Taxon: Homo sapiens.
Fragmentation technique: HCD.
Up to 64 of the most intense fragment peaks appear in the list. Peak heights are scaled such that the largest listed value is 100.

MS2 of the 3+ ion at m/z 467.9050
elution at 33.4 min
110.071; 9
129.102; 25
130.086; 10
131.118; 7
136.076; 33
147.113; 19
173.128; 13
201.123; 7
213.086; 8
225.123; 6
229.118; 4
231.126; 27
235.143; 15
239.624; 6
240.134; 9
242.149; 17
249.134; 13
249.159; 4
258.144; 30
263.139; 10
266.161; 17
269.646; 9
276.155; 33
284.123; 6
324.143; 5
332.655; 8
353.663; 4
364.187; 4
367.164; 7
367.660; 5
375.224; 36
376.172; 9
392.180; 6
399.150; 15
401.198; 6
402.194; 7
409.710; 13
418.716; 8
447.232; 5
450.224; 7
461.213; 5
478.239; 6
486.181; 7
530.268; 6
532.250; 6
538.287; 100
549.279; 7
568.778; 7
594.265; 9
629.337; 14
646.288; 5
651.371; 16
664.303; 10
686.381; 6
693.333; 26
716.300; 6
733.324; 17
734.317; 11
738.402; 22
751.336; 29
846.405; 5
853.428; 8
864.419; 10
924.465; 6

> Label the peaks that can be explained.
imm. H = 110.071 | y1-H2O+ = 129.102 | y1-NH3+ = 130.086 | imm. Y = 136.076 | y1+ = 147.113 | int(SL-CO) = 173.128 | int(SL) = 201.123 | int(PD) = 213.086 | int(VE) = 229.118 | int(YV-CO) = 235.143 | b4++ = 239.624 | b2-NH3+ = 249.134 | y2-H2O+ = 258.144 | int(YV) = 263.139 | b2+ = 266.161 | y4++ = 269.646 | y2+ = 276.155 | int(PDA) = 284.123 | b6-NH3++ = 324.143 | b6++ = 332.655 | int(SLY) = 364.187 | b7-H2O++ = 367.164 | b7-NH3++ = 367.660 | y3+ = 375.224 | b7++ = 376.172 | int(YVE) = 392.180 | int(PDAD) = 399.150 | b4-NH3+ = 461.213 | b4+ = 478.239 | int(PDADS) = 486.181 | b5-NH3+ = 532.250 | y4+ = 538.287 | b5+ = 549.279 | y10++ = 568.778 | b6-H2O+ = 646.288 | y5+ = 651.371 | b6+ = 664.303 | b7-H2O+ = 733.324 | y6+ = 738.402 | b7+ = 751.336 | b8-H2O+ = 846.405 | y7+ = 853.428 | b8+ = 864.419 | y8+ = 924.465

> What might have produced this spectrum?
KHPDADSLYVEK, very high, 99%

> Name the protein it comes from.
Tyrosine--tRNA ligase, cytoplasmic (YARS1, P54577), residues 380 to 391.

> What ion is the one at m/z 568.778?
m/z: 568.778 | Ion: y10++ | Description: the last 10 residues (PDADSLYVEK), charge 2+

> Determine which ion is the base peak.
Assignment for m/z 538.287: y4+, i.e. the last 4 residues (YVEK), charge 1+.

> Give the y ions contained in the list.
y1, y2, y3, y4, y5, y6, y7, y8 and y10.